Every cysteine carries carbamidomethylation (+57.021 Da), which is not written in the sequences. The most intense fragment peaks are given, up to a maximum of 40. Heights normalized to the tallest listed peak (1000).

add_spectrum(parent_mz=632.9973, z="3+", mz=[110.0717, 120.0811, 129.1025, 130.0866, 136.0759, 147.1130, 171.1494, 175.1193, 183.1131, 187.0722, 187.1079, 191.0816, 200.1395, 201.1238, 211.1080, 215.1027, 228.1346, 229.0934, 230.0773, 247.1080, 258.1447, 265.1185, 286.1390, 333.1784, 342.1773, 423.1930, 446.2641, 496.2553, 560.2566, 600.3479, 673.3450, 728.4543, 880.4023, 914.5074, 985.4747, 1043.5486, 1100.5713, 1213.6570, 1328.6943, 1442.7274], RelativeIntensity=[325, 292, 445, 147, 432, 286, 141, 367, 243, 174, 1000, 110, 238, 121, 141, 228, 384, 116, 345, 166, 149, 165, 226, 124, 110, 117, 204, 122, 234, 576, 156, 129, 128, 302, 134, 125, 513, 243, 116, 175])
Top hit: LNNLDNLGEGEKPQLSR
Probability correct: 99%
Modified residues: none | Monoisotopic mass: 1895.9701 Da | Share of listed intensity explained: 33% | Bonds covered: 9 of 16 | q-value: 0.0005 | Protein's organism: Spodoptera frugiperda | Measured neutral mass: 1895.970 Da | Order not fixed by the main ion series: L1-N2, D5-N6, G10-K12, P13-S16
Annotation:
175.1193	y1
200.1395	a2
211.1080	b2-17
228.1346	b2
342.1773	b3
600.3479	y5
914.5074	y8
1043.5486	y9
1100.5713	y10
1213.6570	y11
1442.7274	y13

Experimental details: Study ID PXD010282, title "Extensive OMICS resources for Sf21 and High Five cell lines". Species listed for the study: Spodoptera frugiperda and Trichoplusia ni. Digestion: trypsin. These are deconvoluted peaks, so an ion of higher charge, the precursor included, can appear at its 1+ m/z.